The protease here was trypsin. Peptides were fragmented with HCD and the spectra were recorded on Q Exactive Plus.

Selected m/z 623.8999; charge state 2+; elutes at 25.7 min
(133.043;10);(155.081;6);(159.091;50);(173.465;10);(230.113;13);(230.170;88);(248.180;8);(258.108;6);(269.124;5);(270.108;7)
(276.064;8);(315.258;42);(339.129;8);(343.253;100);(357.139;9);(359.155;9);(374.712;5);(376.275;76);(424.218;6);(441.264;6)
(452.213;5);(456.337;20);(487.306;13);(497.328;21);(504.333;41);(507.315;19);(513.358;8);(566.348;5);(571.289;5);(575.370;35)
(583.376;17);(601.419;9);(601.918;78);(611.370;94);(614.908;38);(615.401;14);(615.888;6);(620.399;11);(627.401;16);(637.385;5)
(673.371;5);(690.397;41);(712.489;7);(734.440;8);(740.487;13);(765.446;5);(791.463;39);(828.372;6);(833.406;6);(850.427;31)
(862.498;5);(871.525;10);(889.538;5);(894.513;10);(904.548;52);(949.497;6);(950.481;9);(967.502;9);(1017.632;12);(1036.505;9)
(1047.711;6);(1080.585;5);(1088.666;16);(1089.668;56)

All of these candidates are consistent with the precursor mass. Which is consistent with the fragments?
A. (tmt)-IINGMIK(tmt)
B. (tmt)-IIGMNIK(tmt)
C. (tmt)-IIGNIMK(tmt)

C; (tmt)-IIGNIMK(tmt). Ion types: b and y; matched: 8 for A, 8 for B and 12 for C.

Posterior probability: 0.99
Fragment assignments: [(376.275, "y1"), (507.315, "y2"), (620.399, "y3"), (734.440, "y4"), (791.463, "y5"), (904.548, "y6"), (343.253, "b1"), (456.337, "b2"), (513.358, "b3"), (627.401, "b4"), (740.487, "b5"), (871.525, "b6"), (315.258, "a1"), (712.489, "a5"), (230.170, "whole tag")]